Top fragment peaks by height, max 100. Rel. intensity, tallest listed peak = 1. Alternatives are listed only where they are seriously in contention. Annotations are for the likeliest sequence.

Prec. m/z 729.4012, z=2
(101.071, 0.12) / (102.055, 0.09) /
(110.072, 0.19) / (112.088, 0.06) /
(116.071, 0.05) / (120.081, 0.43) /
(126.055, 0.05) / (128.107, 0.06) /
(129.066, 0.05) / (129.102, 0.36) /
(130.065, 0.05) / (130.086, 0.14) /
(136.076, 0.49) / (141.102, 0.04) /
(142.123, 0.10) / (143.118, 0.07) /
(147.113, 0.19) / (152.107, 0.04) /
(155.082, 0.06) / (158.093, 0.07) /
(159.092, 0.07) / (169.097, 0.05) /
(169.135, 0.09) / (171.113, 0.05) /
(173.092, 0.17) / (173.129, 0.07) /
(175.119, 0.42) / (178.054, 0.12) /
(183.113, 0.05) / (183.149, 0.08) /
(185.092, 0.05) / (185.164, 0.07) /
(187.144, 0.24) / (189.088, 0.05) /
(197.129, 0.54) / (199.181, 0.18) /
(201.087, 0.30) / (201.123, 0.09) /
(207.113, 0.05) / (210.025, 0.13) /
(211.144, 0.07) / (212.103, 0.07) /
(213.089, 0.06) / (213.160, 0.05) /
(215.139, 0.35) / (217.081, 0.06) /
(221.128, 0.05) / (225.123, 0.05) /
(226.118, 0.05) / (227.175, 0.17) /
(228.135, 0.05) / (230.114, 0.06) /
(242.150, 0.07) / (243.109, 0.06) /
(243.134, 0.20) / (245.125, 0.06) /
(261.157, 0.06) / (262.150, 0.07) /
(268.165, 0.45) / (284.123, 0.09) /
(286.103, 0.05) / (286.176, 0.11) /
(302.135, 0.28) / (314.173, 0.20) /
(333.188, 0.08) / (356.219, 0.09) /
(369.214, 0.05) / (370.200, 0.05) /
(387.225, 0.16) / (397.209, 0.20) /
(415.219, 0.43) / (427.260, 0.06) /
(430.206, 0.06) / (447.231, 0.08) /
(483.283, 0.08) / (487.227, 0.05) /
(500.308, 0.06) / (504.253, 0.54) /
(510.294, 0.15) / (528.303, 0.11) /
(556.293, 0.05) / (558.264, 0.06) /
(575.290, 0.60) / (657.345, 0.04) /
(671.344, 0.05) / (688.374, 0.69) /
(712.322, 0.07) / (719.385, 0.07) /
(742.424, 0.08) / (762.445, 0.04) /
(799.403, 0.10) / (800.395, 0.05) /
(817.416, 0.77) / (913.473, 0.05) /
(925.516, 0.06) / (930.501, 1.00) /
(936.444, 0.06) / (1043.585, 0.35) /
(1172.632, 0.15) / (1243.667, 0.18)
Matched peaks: 930.501 y9; 817.416 y8; 688.374 y7; 575.290 y6; 197.129 b2-H2O; 504.253 y5; 268.165 b3-H2O; 415.219 b4; 175.119 y1; 215.139 b2; 1043.585 y10; 201.087 internal-AE; 302.135 internal-TAE; 187.144 a2; 243.134 internal-EI; 314.173 internal-AEI; 397.209 b4-H2O; 1243.667 y12; 199.181 internal-IL-CO; 173.092 internal-TA; 227.175 internal-IL; 387.225 a4; 510.294 b5-H2O; 1172.632 y11; 101.071 internal-AG-CO; 528.303 b5; 286.176 b3; 799.403 y8-H2O; 356.219 internal-EIL; 102.055 imm E; 284.123 internal-TAE-H2O; 447.231 y4; 333.188 y3; 158.093 y1-NH3; 242.150 internal-LAG; 262.150 y2; 155.082 internal-TA-H2O; 245.125 y2-NH3; 500.308 a5; 558.264 y6-NH3; 430.206 y4-NH3; 243.109 internal-AGN; 112.088 imm R-NH3; 225.123 internal-EI-H2O; 800.395 y8-NH3; 913.473 y9-NH3; 487.227 y5-NH3; 129.066 internal-AG; 671.344 y7-NH3
Potential peptides: {"LTAEILELAGNASR": "99%"}
Chemical formula: C62H108N18O22
Theoretical neutral mass: 1456.7886 Da
Mass error: -0.5 ppm
Bonds covered: 12 of 13
Protein: Histone H2A type 1-A (H2AC1, Q96QV6)
Observed mass: 1456.788 Da
Residues the ladder does not order: L1-T2

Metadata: The specimen is from Homo sapiens. The fragmentation method was HCD.